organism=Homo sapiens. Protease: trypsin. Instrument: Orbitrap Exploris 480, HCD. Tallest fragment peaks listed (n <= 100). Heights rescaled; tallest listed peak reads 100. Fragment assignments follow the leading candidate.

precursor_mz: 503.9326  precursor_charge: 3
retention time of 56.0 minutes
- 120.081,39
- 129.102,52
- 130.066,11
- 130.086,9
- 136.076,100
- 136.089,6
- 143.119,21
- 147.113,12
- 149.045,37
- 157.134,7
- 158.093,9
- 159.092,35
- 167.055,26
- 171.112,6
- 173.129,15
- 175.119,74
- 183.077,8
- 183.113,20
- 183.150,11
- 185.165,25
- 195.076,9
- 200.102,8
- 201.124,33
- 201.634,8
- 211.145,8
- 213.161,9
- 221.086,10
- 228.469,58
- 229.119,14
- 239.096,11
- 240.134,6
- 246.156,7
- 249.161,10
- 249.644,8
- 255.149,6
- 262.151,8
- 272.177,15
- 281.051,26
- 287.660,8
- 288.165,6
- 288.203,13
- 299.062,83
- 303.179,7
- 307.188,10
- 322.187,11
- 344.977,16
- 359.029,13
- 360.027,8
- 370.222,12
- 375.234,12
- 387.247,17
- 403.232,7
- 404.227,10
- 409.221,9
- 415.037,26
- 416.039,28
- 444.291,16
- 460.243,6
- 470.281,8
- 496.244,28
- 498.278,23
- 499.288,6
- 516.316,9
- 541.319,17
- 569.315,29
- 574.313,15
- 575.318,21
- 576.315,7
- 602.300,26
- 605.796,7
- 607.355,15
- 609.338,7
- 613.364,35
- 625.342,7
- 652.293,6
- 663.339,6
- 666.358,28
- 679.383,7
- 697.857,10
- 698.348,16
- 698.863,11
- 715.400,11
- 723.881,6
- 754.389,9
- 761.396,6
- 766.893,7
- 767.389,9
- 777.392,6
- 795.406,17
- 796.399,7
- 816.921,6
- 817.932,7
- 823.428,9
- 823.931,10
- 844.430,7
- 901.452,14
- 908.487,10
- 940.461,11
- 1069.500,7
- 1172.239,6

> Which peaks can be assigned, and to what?
120.08: immonium F, 158.09: y1-NH3+, 175.12: y1+, 262.15: y2+, 409.22: y3+, 496.24: y4+, 574.31: a5+, 602.30: b5+, 609.34: y5+, 666.36: y6+, 715.40: b6+, 777.39: y7-H2O+, 795.41: y7+, 844.43: b7+, 901.45: b8+, 908.49: y8+

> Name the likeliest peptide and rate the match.
* MRQSVLEGLSFSR [almost certain, 99%]

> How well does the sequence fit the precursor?
The error is -0.6 ppm, given a calculated m/z of 503.9329.

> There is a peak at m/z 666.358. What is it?
The peak at m/z 666.358 is y6+: the last 6 residues (GLSFSR), charge 1+.

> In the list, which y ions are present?
y1, y2, y3, y4, y5, y6, y7 and y8.